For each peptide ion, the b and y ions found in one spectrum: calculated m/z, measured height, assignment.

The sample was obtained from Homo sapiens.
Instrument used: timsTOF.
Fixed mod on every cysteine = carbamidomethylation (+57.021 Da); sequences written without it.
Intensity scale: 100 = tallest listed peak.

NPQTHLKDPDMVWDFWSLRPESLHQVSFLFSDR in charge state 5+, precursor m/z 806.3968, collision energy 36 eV
639.301 → 100 "b(11)++",
524.246 → 61 "y(4)+",
819.447 → 57 "b(7)+",
784.399 → 52 "y(6)+",
934.474 → 48 "b(8)+",
691.352 → 45 "b(6)+",
340.162 → 44 "b(3)+",
781.875 → 44 "b(13)++",
831.418 → 42 "y(14)++",
688.835 → 41 "b(12)++",
970.499 → 41 "y(8)+",
573.781 → 34 "b(10)++",
377.178 → 32 "y(3)+",
346.180 → 30 "b(6)++",
467.741 → 29 "b(8)++",
637.330 → 28 "y(5)+",
549.783 → 28 "y(9)++",
578.268 → 28 "b(5)+",
618.312 → 25 "y(10)++",
1098.558 → 24 "y(9)+",
871.431 → 22 "y(7)+",
441.209 → 22 "b(4)+",
839.388 → 20 "b(14)++",
912.922 → 19 "b(15)++",
1009.526 → 19 "y(17)++",
1326.653 → 18 "y(21)++",
1102.566 → 15 "y(18)++",
1661.828 → 11 "y(14)+"

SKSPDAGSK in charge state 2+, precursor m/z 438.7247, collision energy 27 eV
661.315 → 100 "y(7)+",
643.305 → 3 "b(7)+",
216.134 → 3 "b(2)+",
730.337 → 3 "b(8)+",
789.410 → 2 "y(8)+",
400.219 → 2 "b(4)+",
574.283 → 1 "y(6)+",
515.246 → 1 "b(5)+"

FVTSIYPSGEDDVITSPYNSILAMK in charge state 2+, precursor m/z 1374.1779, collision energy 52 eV
462.274 → 100 "y(4)+",
349.190 → 75 "y(3)+",
711.371 → 62 "b(6)+",
575.359 → 59 "y(5)+",
1081.520 → 56 "b(10)+",
278.153 → 49 "y(2)+",
1036.550 → 49 "y(9)+",
1224.629 → 49 "y(11)+",
548.308 → 44 "b(5)+",
1123.582 → 43 "y(10)+",
1624.774 → 43 "b(15)+",
1523.726 → 38 "b(14)+"

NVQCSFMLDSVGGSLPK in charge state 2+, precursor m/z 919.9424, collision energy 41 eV
1103.577 → 100 "y(11)+",
972.536 → 95 "y(10)+",
501.303 → 83 "y(5)+",
744.425 → 79 "y(8)+",
1250.645 → 76 "y(12)+",
357.250 → 69 "y(3)+",
502.208 → 68 "b(4)+",
859.452 → 64 "y(9)+",
1497.708 → 64 "y(14)+",
558.325 → 56 "y(6)+",
867.349 → 44 "b(7)+",
1337.677 → 19 "y(13)+"

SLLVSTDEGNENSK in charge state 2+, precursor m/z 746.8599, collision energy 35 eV
348.188 → 100 "y(3)+",
477.230 → 83 "y(4)+",
413.276 → 82 "b(4)+",
314.207 → 78 "b(3)+",
500.308 → 77 "b(5)+",
993.412 → 74 "y(9)+",
648.295 → 70 "y(6)+",
716.383 → 65 "b(7)+",
1179.512 → 64 "y(11)+",
777.337 → 60 "y(7)+",
1145.532 → 59 "b(11)+",
1080.444 → 45 "y(10)+",
201.123 → 31 "b(2)+",
892.364 → 31 "y(8)+",
1292.596 → 26 "y(12)+"

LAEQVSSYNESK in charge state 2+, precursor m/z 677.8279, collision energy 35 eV
814.358 → 100 "y(7)+",
541.298 → 88 "b(5)+",
477.230 → 68 "y(4)+",
640.294 → 58 "y(5)+",
878.425 → 58 "b(8)+",
234.145 → 53 "y(2)+",
727.326 → 51 "y(6)+",
913.426 → 48 "y(8)+",
1208.543 → 45 "b(11)+",
314.171 → 44 "b(3)+",
442.230 → 42 "b(4)+",
1041.485 → 41 "y(9)+",
715.362 → 40 "b(7)+",
628.330 → 39 "b(6)+",
1241.564 → 23 "y(11)+",
1170.527 → 22 "y(10)+"

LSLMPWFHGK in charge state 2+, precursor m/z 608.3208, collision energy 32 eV
771.394 → 100 "y(6)+",
902.434 → 41 "y(7)+",
488.262 → 35 "y(4)+",
1015.518 → 35 "y(8)+",
314.207 → 32 "b(3)+",
674.341 → 28 "y(5)+",
1012.507 → 17 "b(8)+",
875.448 → 16 "b(7)+",
341.193 → 15 "y(3)+",
1102.550 → 11 "y(9)+"

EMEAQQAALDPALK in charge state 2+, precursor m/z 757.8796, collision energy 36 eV
543.314 → 100 "y(5)+",
461.170 → 52 "b(4)+",
717.287 → 51 "b(6)+",
972.445 → 50 "b(9)+",
428.287 → 47 "y(4)+",
589.229 → 44 "b(5)+",
1125.626 → 44 "y(11)+",
656.398 → 34 "y(6)+",
727.435 → 31 "y(7)+",
1054.589 → 29 "y(10)+",
798.472 → 29 "y(8)+",
926.531 → 25 "y(9)+",
1255.562 → 16 "b(12)+",
1254.669 → 16 "y(12)+"